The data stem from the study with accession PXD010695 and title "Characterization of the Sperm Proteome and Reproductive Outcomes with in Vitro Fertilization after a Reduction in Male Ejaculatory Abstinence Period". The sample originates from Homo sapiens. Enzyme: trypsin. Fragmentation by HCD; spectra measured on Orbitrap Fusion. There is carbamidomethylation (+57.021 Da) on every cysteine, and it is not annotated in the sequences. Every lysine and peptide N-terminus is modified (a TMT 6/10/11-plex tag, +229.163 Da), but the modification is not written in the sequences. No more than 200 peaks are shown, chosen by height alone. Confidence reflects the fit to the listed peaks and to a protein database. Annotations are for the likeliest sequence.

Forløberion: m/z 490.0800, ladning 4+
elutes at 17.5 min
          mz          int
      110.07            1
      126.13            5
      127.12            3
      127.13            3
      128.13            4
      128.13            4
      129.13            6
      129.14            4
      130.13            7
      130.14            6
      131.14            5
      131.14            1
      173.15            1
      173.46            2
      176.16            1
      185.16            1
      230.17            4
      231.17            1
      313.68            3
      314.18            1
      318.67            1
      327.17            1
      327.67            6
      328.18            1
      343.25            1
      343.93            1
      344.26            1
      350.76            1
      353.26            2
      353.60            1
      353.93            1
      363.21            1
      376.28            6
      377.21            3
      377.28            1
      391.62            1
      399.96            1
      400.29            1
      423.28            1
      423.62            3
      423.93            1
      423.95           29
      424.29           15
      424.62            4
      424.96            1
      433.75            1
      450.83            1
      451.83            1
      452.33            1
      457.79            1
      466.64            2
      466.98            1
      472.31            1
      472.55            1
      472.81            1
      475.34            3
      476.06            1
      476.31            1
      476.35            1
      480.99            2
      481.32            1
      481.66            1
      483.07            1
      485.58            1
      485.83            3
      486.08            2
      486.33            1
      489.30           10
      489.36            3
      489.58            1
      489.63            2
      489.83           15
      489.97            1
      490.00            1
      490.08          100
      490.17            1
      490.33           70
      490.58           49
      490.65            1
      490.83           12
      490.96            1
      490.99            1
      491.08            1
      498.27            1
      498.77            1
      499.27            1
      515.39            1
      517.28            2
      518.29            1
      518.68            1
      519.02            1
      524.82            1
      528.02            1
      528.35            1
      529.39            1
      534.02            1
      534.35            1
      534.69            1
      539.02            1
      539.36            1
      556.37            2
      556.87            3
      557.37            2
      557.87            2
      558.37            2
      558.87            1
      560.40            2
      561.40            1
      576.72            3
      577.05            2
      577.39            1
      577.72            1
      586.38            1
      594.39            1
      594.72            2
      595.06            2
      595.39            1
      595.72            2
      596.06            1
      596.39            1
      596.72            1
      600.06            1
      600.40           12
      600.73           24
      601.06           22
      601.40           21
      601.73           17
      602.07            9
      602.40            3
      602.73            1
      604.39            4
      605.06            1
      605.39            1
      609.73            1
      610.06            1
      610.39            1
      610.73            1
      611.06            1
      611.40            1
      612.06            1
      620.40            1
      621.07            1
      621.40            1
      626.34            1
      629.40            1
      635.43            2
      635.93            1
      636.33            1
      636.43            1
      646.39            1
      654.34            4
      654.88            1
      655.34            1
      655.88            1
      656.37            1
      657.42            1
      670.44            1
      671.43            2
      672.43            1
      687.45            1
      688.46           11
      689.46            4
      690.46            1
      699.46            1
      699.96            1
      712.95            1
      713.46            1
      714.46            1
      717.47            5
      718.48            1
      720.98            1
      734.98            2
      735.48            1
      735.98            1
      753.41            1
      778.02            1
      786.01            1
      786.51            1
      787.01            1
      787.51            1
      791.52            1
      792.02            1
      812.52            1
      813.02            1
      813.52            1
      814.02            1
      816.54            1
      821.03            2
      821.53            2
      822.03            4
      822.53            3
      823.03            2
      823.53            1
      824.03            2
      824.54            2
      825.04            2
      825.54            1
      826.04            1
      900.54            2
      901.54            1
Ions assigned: 490.08 prec++++; 490.33 prec++++ 13C; 490.58 prec++++ 13C2; 423.95 b5+++; 424.29 b5+++ 13C; 490.83 prec++++ 13C3; 688.46 y4; 130.13 reporter; 130.14 reporter; 129.13 reporter; 376.28 y1; 131.14 reporter; 126.13 reporter; 424.62 b5+++ 13C2; 128.13 reporter; 689.46 y4 13C; 230.17 whole tag; 129.14 reporter; 128.13 reporter; 127.12 reporter; 127.13 reporter; 485.83 prec-NH3++++; 900.54 y6; 635.43 b5++; 560.40 y3; 671.43 y4-NH3; 353.26 b3+++; 466.64 b6+++; 734.98 b7++; 486.08 prec-NH3++++ 13C; 528.02 b8+++; 466.98 b6+++ 13C; 485.58 prec-H2O++++; 528.35 b8+++ 13C; 486.33 prec-NH3++++ 13C2; 735.48 b7++ 13C; 635.93 b5++ 13C; 353.60 b3+++ 13C; 539.02 y8+++; 901.54 y6 13C; 699.46 b6++; 529.39 b3++; 670.44 y4-H2O; 377.28 y1 13C; 791.52 b8++; 672.43 y4-NH3 13C; 424.96 b5+++ 13C3; 350.76 b2++; 690.46 y4 13C2; 561.40 y3 13C; 539.36 y8+++ 13C; 629.40 y7++; 792.02 b8++ 13C; 343.25 b1; 699.96 b6++ 13C; 620.40 y7-H2O++; 636.43 b5++ 13C2; 231.17 whole tag 13C; 131.14 reporter; 735.98 b7++ 13C2; 353.93 b3+++ 13C2
Hits: {"LKKPDQAIK": 0.99}
Monoisotopic mass: 1956.2907 Da | Precursor error: +0.1 ppm | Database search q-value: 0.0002 | From protein: Acylamino-acid-releasing enzyme (APEH, P13798) | Protein positions: 194-202 | Observed mass: 1956.291 Da | Stretches of unproven order: P4-D5